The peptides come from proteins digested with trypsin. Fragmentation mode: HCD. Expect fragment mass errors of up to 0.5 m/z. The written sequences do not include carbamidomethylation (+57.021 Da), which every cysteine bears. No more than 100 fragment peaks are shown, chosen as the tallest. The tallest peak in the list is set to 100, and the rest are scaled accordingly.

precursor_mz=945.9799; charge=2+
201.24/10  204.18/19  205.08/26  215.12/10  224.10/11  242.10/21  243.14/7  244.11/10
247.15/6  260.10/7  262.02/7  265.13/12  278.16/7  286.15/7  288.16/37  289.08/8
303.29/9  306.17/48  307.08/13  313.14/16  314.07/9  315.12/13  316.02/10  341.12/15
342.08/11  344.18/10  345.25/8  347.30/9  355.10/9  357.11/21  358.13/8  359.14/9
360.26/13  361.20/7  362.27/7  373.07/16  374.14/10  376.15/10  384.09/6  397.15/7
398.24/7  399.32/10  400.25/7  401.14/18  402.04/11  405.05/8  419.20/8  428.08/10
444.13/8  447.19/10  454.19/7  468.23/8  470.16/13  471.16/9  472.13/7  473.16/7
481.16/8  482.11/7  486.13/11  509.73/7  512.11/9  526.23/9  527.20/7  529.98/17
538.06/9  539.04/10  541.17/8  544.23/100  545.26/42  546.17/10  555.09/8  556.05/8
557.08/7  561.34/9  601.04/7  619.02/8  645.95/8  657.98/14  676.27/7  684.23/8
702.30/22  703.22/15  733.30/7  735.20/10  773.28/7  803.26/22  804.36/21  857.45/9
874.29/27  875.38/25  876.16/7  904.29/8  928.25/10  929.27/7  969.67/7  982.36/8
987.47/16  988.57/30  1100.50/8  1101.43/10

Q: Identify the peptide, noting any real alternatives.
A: GM(ox)TLEAGDIIATGTPSGVGK (confident, 99%)

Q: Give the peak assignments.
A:
204.18  y(2)
205.08  b(2)
278.16  a(3)
286.15  y(3)-NH3
288.16  b(3)-H2O
303.29  y(3)
306.17  b(3)
360.26  y(4)
401.14  b(4)-H2O
419.20  b(4)
447.19  y(5)
526.23  y(6)-H2O
544.23  y(6)
545.26  y(6) iso1
619.02  b(6)
676.27  b(7)
702.30  y(8)
773.28  b(8)-H2O
803.26  y(9)
874.29  y(10)
904.29  b(9)
987.47  y(11)
1100.50  y(12)

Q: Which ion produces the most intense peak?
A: The ion at m/z 544.23 is y(6), corresponding to the last 6 residues (PSGVGK), charge 1+.

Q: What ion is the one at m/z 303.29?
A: The m/z 303.29 peak is y(3), meaning the last 3 residues (VGK), charge 1+.

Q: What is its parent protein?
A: Oxaloacetate tautomerase YisK (yisK, O06724), residues 253 to 272.

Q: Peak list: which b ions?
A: b2, b3, b4, b6, b7 and b9.